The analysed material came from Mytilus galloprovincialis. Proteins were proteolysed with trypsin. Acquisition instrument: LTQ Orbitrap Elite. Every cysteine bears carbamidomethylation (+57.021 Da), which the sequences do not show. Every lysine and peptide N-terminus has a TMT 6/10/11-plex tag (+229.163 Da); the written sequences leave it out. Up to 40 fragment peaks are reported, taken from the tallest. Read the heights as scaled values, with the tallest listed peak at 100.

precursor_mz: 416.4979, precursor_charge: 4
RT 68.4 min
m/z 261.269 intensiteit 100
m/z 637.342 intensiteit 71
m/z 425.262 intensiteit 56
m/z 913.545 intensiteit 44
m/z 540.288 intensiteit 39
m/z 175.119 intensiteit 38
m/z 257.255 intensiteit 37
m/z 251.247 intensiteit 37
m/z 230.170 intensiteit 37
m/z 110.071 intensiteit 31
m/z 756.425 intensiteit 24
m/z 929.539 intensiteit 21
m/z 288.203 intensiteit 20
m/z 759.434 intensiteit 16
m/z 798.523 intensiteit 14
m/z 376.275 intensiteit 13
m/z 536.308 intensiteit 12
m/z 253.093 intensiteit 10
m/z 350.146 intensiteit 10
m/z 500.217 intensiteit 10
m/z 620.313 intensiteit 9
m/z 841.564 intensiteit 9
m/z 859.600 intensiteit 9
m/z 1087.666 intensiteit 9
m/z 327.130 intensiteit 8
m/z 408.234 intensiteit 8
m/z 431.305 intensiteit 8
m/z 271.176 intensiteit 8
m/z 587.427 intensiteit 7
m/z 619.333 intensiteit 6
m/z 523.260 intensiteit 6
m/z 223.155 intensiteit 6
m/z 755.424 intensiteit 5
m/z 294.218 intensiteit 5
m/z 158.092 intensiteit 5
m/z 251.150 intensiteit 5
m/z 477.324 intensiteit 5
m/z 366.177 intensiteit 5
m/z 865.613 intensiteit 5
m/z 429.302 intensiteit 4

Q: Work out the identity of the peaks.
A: 175.119 is y1, 288.203 is y2, 425.262 is y3, 540.288 is y4, 637.342 is y5, 587.427 is b1, 294.218 is b1 2+, 798.523 is b3, 913.545 is b4, 158.092 is y1-NH3, 271.176 is y2-NH3, 408.234 is y3-NH3, 523.260 is y4-NH3, 619.333 is y5-H2O, 620.313 is y5-NH3, 223.155 is internal HL-CO, 251.150 is internal HL, 253.093 is internal DH, 327.130 is internal PND, 350.146 is internal PDH, 366.177 is internal DHL, 110.071 is imm. H, 230.170 is tag ion

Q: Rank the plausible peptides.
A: KPNDLPDHLR
Certainty: 0.99
Not ruled out: nothing close

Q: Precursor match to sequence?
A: The mass error is +0.4 ppm, as the calculated m/z is 416.4977.